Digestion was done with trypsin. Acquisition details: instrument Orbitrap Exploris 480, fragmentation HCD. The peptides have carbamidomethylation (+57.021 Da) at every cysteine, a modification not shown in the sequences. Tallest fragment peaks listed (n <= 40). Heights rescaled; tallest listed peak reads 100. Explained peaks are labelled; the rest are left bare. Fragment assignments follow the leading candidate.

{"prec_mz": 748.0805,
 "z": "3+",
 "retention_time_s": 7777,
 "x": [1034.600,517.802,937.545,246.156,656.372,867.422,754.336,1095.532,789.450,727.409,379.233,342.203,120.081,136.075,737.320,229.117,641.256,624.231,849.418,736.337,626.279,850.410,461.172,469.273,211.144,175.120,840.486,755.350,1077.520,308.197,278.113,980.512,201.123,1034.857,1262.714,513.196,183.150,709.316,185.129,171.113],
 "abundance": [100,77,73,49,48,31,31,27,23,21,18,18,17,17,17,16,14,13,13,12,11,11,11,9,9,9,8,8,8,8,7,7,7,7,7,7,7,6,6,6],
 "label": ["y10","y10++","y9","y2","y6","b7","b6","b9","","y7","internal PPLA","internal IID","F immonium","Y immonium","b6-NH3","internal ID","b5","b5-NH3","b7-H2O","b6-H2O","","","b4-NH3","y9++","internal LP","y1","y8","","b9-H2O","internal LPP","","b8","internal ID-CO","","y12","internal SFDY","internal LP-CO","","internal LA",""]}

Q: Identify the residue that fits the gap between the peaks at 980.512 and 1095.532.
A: The peaks are 115.020 apart, matching aspartate (D) with residue mass 115.027.

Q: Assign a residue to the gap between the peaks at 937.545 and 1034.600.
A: A gap of 97.055 fits proline (P), residue mass 97.053.

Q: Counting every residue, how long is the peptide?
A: Length: 20 residues.

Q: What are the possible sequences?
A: QSFDYIIIDLPPLAPVVDAR, 90%